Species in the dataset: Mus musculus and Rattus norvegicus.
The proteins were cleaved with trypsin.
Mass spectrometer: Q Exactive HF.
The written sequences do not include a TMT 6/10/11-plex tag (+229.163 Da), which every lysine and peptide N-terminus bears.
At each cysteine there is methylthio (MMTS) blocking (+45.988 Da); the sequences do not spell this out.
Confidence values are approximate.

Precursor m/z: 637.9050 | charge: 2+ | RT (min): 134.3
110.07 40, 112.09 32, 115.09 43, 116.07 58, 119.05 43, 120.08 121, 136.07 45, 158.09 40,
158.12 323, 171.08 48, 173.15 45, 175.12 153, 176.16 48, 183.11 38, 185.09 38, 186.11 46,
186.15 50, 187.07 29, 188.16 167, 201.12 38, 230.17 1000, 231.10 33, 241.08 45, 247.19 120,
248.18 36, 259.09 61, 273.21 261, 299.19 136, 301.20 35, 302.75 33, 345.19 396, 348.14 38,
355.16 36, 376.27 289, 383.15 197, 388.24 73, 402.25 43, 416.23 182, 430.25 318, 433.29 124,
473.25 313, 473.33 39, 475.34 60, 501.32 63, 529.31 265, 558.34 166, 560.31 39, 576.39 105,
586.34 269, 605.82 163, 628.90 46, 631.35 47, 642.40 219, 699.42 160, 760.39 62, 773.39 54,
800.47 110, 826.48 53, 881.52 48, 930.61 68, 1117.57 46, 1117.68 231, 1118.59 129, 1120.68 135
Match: DAGLLTVK
Probability correct: 0.99
Also possible: none
Monoisotopic mass: 1273.8011 Da
Matched intensity: 42%
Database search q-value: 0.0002
Neutral mass: 1273.795 Da
Residues the ladder does not order: none
Peak labels: tag ion 230.17; b1 345.19; y1 376.27; a2 388.24; b2 416.23; b3 473.25; y2 475.34; a4 558.34; y3 576.39; b4 586.34; prec-H2O²⁺ 628.90; b5 699.42; b6 800.47; b7-H2O 881.52; y7 930.61